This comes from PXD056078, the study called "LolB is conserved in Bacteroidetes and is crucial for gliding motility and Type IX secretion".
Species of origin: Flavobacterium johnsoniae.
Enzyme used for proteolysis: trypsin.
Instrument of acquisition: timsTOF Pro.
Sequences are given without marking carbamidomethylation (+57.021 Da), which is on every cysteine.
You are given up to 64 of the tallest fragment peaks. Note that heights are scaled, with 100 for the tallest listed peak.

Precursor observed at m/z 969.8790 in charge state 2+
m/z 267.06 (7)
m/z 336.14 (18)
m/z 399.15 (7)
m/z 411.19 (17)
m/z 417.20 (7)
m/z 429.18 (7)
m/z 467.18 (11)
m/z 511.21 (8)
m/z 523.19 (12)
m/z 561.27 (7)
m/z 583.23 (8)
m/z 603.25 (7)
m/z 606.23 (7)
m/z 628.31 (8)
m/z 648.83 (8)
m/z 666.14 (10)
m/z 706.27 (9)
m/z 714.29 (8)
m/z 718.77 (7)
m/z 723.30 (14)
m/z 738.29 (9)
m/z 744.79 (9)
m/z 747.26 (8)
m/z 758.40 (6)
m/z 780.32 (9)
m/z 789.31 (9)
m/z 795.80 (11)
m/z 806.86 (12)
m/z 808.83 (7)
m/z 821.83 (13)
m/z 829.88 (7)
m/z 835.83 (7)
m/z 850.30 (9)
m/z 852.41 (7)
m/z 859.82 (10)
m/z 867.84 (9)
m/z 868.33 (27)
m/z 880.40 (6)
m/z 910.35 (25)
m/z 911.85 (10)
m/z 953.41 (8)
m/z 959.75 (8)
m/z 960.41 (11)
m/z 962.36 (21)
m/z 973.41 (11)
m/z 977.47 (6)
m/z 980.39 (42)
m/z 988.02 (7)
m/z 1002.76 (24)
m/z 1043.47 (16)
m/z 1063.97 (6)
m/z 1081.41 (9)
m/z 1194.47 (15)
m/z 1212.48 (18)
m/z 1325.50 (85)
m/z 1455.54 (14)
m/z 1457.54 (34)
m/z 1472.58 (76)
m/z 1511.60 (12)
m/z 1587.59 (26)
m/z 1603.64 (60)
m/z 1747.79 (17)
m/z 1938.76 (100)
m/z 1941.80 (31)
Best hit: CRAENDYATEDFMMW
Posterior probability: 75%
Not ruled out: none found
Fragment assignments: 1938.76 (prec) | 1325.50 (b11) | 1472.58 (b12) | 1603.64 (b13) | 980.39 (b8) | 962.36 (b8-H2O) | 336.14 (y2) | 1455.54 (b12-NH3) | 523.19 (int(EDFM)) | 467.18 (y3) | 867.84 (b14++)